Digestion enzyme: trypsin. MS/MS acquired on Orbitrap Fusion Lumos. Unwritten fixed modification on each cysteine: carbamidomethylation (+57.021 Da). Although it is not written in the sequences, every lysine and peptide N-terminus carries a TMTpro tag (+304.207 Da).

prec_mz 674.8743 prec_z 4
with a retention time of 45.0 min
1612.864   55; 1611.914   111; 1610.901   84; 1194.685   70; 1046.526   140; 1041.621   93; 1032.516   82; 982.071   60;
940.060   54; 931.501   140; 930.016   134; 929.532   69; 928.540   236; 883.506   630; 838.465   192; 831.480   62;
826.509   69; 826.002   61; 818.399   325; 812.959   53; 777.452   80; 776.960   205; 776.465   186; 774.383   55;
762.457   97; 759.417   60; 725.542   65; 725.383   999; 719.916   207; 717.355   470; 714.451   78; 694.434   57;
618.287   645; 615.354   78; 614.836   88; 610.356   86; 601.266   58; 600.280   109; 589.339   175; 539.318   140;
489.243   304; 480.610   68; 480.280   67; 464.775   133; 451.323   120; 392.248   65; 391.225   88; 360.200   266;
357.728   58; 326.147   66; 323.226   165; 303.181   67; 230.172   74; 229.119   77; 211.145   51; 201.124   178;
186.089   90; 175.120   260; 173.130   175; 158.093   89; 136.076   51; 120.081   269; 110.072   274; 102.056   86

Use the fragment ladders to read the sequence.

In neutral form, the 4+ precursor at m/z 674.8743 has a mass of 2695.468 Da.

Beginning at water plus a proton (19.018), read the y ions from the C-terminus:
y1 175.120: +156.102 = R
y2 303.181: +128.061 = Q
y3 360.200: +57.019 = G
y4 489.243: +129.043 = E
y5 618.287: +129.044 = E
y6 717.355: +99.068 = V
y7 818.399: +101.044 = T
y8 931.501: +113.102 = L/I
y9 1046.526: +115.025 = D
Subtracting the last y ion from MH+: 1649.95 = a gap that this step does not resolve

The b-ion series, read from the N-terminus, with a start of 1.007 (one proton):
b1 392.248: +391.241 = S with the terminal +304.21
b2 539.318: +147.070 = F
b3 610.356: +71.038 = A
b4 725.383: +115.027 = D
b5 838.465: +113.082 = L/I

Across the two ladders, b 838.465 to the complement of y 1046.526: 812.49 = a gap that this step does not resolve

Result: SFADL[812.49 Da]DLTVEEGQR, incomplete where a mass is shown. Any L could be I.

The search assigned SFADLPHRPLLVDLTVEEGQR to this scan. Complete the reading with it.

The gap of 812.49 is PHRPLLV, calculated 812.502.
Total: 2695.462 Da calculated, 2695.468 Da from the precursor.

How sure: firm
Peak annotations: 102.06 = immonium E | 110.07 = immonium H | 120.08 = immonium F | 158.09 = y1-NH3 | 173.13 = internal TV-CO | 175.12 = y1 | 186.09 = internal GQ | 201.12 = internal TV | 211.15 = internal LP | 229.12 = internal DL | 303.18 = y2 | 360.20 = y3 | 391.23 = internal PHR | 392.25 = b1 | 480.28 = b10^3+ | 489.24 = y4 | 539.32 = b2 | 589.34 = b13^3+ | 600.28 = y5-H2O | 601.27 = y5-NH3 | 610.36 = b3 | 614.84 = b8^2+ | 618.29 = y5 | 714.45 = internal PHRPLL | 717.36 = y6 | 719.92 = b10^2+ | 725.38 = b4 | 776.47 = b11^2+ | 776.96 = b11^2+ isotope | 812.96 = y14^2+ | 818.40 = y7 | 826.00 = b12^2+ | 826.51 = b12^2+ isotope | 838.47 = b5 | 883.51 = b13^2+ | 930.02 = y16^2+ | 931.50 = y8 | 940.06 = b14^2+ | 982.07 = b15-NH3^2+ | 1046.53 = y9